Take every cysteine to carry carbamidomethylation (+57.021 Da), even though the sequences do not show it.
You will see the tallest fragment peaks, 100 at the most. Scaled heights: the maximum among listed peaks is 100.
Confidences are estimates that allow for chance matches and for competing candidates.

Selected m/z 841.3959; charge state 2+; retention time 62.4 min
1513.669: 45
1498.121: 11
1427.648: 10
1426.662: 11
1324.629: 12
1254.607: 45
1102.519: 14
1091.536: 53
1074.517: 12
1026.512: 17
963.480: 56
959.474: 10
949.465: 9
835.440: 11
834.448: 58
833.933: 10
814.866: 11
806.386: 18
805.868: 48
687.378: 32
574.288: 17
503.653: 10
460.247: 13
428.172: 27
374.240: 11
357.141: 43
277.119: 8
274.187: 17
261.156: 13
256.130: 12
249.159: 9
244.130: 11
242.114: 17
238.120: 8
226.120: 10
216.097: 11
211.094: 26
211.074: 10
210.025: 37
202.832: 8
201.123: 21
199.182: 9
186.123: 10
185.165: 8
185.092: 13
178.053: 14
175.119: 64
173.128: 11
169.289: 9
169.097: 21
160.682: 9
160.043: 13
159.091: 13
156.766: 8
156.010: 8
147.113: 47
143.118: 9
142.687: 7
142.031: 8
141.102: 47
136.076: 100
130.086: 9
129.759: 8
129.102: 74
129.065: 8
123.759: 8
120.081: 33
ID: APSGDYQEFLNGEVR
Chance of being right: 99%
Competing matches: n/a
Modified residues: none
Molecular formula: C73H108N20O26
Calculated monoisotopic mass: 1680.7744 Da
Explained intensity: 58%
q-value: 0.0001
Observed mass: 1680.777 Da
Residues the ladder does not order: G4-D5, G12-E13
Peaks accounted for: imm(Y) 136.076 | y1 175.119 | y7 834.448 | y8 963.480 | y9 1091.536 | y14++ 805.868 | a2 141.102 | y13 1513.669 | y10 1254.607 | int(PSGD) 357.141 | imm(F) 120.081 | y6 687.378 | b5 428.172 | b2 169.097 | y2 274.187 | int(PSG) 242.114 | y5 574.288 | int(PS) 185.092 | y4 460.247 | int(FL) 261.156 | b3 256.130 | y9-NH3 1074.517 | y12 1426.662 | b3-H2O 238.120 | int(EF) 277.119

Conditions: Digestion enzyme: trypsin. Spectrometer: Q Exactive HF.